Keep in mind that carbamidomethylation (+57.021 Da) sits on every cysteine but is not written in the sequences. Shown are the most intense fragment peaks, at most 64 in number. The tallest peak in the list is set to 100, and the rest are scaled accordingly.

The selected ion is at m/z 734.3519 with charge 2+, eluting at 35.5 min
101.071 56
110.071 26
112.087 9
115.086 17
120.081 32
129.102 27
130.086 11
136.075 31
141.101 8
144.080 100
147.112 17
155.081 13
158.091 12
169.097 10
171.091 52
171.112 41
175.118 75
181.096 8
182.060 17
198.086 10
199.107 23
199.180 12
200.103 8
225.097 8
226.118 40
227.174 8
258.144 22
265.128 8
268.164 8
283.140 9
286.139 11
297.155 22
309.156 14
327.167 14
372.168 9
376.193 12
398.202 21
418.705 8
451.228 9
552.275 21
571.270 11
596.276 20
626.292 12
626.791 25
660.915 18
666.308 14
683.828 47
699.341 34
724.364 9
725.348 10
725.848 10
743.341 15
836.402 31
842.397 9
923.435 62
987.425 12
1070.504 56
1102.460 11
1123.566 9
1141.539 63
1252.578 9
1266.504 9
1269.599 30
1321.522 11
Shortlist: {"TPQAFSHFTFER": "almost certain, 99%"}
Calculated monoisotopic mass: 1466.6943 Da
Explained intensity: 61%
Bonds covered: 10 of 11
Measured neutral mass: 1466.689 Da
What each peak is: 101.071 imm Q, 110.071 imm H, 112.087 imm R-NH3, 120.081 imm F, 158.091 y1-NH3, 171.112 a2, 175.118 y1, 181.096 b2-H2O, 199.107 b2, 200.103 internal-QA, 225.097 internal-SH, 226.118 internal-PQ, 297.155 internal-PQA, 309.156 b3-H2O, 327.167 b3, 372.168 internal-FSH, 398.202 b4, 418.705 y6^2, 451.228 y3, 552.275 y4, 571.270 y9^2, 626.292 y10-H2O^2, 626.791 y10-NH3^2, 683.828 y11^2, 699.341 y5, 725.348 parent-H2O^2, 725.848 parent-H2O^2 13C, 836.402 y6, 923.435 y7, 1070.504 y8, 1141.539 y9, 1252.578 y10-NH3, 1269.599 y10

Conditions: Sample species: Homo sapiens. Sample conditions: run type: fraction series; strain: MHCC97H; material: cells; health: hepatocellular carcinoma; method: Q Exactive, data-dependent LC-MS/MS. The experiment used HCD for fragmentation.